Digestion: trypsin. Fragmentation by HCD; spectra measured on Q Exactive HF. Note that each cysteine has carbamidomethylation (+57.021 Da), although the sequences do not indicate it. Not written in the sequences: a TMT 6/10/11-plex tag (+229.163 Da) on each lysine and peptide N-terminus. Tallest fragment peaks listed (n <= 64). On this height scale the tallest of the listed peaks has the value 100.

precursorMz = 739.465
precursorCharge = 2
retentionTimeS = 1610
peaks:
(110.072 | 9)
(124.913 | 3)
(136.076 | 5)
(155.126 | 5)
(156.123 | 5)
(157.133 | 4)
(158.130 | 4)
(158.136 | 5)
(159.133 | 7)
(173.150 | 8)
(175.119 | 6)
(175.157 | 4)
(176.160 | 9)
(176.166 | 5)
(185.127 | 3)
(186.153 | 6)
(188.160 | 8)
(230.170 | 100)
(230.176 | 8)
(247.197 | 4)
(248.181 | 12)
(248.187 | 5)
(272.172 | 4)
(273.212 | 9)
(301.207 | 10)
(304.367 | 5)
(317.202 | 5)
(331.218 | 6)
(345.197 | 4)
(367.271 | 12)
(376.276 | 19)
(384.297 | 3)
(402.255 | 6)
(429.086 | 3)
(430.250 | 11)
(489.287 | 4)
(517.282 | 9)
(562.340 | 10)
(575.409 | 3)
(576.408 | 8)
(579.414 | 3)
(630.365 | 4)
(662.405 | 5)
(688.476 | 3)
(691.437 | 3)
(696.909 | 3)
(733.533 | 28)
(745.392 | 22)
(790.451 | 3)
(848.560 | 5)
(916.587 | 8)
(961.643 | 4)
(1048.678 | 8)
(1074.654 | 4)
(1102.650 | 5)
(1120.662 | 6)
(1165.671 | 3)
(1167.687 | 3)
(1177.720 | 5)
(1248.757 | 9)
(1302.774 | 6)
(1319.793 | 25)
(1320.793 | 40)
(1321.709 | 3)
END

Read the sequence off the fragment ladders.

The precursor, m/z 739.465 with charge state 2+, has neutral mass 1476.915 Da.

Reading the y ions from the C-terminus, with water plus a proton (19.018) as the start:
y1 376.276: +357.258 = K(+229.16)
y2 733.533: +357.257 = K(+229.16)
y3 848.560: +115.027 = D
y4 961.643: +113.083 = L/I
y5 1048.678: +87.035 = S
y6 1177.720: +129.042 = E
Final y -> MH+: 300.20 = A with the terminal +229.16

b fragments, read from the N-terminus, starting with one proton (1.007):
b1 301.207: +300.200 = A with the terminal +229.16
b2 430.250: +129.043 = E
b3 517.282: +87.032 = S
b4 630.365: +113.083 = L/I
b5 745.392: +115.027 = D
b6 1102.650: +357.258 = K(+229.16)
Mass difference, last b ion to MH+ minus H2O: 357.26 = K(+229.16)

It matches AESIDKK, which is 1476.912 Da by calculation. The masses do not tell L from I, so that choice is not read from the ladders.

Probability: 99%
Marked peaks:
230.170	tag ion
733.533	y2
745.392	b5
376.276	y1
430.250	b2
301.207	b1
273.212	a1
517.282	b3
1048.678	y5
402.255	a2
1177.720	y6
848.560	y3
1102.650	b6
630.365	b4
961.643	y4
489.287	a3
1074.654	a6